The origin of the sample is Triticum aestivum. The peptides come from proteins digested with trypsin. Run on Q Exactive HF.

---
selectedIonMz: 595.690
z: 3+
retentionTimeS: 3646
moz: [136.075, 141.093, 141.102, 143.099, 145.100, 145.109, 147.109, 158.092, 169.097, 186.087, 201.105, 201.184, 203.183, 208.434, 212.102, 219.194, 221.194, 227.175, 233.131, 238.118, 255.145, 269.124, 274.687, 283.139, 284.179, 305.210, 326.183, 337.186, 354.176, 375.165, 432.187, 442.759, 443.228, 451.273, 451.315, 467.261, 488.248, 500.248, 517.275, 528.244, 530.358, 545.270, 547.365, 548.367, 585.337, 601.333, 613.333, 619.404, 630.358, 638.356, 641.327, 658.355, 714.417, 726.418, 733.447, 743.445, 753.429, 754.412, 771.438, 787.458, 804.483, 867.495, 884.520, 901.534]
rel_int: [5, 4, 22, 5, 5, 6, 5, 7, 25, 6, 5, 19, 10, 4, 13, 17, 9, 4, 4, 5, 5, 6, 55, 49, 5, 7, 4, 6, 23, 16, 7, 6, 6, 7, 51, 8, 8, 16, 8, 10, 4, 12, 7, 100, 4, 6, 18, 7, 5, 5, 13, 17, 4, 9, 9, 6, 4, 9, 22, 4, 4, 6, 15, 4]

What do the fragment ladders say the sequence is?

The precursor has m/z 595.690 and charge 3+, which gives a neutral mass of 1784.048 Da.

y series, reading in from the C-terminus, initial value water plus a proton (19.018):
y1 451.315: +432.297 = K(+304.21)
y2 548.367: +97.052 = P
y3 619.404: +71.037 = A
y4 733.447: +114.043 = N
y5 804.483: +71.036 = A
y6 901.534: +97.051 = P
Remainder from the last y ion to MH+: 883.52 = a gap that this step does not resolve

Series: b; read from: N-terminus; start: a proton (1.007):
b? 545.270: +544.263 = a gap that this step does not resolve
b? 658.355: +113.085 = L/I
b? 771.438: +113.083 = L/I
b? 884.520: +113.082 = L/I

Result: <gap 544.263>LLLPANAPK(+304.21), incomplete where a mass is shown. L = Leu or Ile.

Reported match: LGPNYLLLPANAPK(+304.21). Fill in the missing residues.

LGPNY weighs 544.265, for the gap of 544.263.
Its calculated mass is 1784.050 Da, and the precursor gives 1784.048.

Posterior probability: 99%
Annotation:
immonium Y: 136.08
internal PA-CO: 141.10
internal AN-CO: 158.09
internal PA: 169.10
internal AN: 186.09
internal PN: 212.10
internal LL: 227.18
internal GPN: 269.12
y2++: 274.69
internal PAN: 283.14
tag ion: 305.21
internal PANA: 354.18
internal PNY: 375.17
internal GPNY: 432.19
y6-NH3++: 442.76
y6++: 451.27
y1: 451.32
internal PNYL: 488.25
a5: 517.28
b5-NH3: 528.24
y2-H2O: 530.36
b5: 545.27
y2: 548.37
internal PNYLL: 601.33
y3: 619.40
a6: 630.36
b6-NH3: 641.33
b6: 658.36
internal PNYLLL: 714.42
y4: 733.45
a7: 743.45
b7-H2O: 753.43
b7-NH3: 754.41
b7: 771.44
y5-NH3: 787.46
y5: 804.48
b8-NH3: 867.50
b8: 884.52
y6: 901.53